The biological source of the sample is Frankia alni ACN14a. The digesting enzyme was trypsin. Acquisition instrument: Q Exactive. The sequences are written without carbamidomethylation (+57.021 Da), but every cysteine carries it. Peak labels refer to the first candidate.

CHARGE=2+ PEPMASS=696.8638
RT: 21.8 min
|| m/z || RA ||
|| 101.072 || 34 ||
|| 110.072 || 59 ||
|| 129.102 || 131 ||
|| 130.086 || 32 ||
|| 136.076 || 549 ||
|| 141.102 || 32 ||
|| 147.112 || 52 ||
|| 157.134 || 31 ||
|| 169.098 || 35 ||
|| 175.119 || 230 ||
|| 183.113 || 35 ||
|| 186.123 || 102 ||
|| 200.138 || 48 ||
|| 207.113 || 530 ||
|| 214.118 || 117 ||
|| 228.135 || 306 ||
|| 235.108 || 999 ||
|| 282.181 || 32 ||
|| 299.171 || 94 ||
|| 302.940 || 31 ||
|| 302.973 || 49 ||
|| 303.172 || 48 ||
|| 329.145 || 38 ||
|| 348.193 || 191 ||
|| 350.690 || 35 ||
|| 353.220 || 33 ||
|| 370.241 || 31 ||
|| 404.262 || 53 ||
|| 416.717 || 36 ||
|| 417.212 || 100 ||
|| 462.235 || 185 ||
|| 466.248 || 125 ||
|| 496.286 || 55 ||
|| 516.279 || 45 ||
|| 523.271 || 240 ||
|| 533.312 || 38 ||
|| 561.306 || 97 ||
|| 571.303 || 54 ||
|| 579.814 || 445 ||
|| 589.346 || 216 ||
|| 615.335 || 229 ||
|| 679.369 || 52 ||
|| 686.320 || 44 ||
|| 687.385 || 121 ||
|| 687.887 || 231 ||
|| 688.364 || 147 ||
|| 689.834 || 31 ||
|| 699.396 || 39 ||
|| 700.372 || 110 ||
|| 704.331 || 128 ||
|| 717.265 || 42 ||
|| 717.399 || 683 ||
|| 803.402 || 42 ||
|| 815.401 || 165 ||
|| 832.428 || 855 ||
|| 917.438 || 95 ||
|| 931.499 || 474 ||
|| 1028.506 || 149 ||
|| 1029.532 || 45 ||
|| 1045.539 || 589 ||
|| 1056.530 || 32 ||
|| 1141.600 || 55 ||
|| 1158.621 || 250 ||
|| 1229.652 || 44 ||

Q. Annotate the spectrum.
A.
* 101.072 = immonium Q
* 129.102 = y1-H2O
* 130.086 = y1-NH3
* 136.076 = immonium Y
* 147.112 = y1
* 186.123 = NV-CO internal
* 200.138 = LN-CO internal
* 207.113 = a2
* 214.118 = NV internal
* 228.135 = LN internal
* 235.108 = b2
* 299.171 = ALN internal
* 329.145 = NVD internal
* 348.193 = b3
* 350.690 = y6-NH3^2+
* 404.262 = y3
* 416.717 = y7^2+
* 462.235 = b4
* 466.248 = y8^2+
* 523.271 = y9^2+
* 533.312 = a5
* 561.306 = b5
* 571.303 = y10-NH3^2+
* 579.814 = y10^2+
* 589.346 = y5
* 615.335 = y11^2+
* 699.396 = y6-H2O
* 700.372 = y6-NH3
* 717.399 = y6
* 815.401 = y7-NH3
* 832.428 = y7
* 931.499 = y8
* 1028.506 = y9-NH3
* 1045.539 = y9
* 1141.600 = y10-NH3
* 1158.621 = y10
* 1229.652 = y11

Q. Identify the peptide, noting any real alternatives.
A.
- YALNVDQGQTRK, probability 99%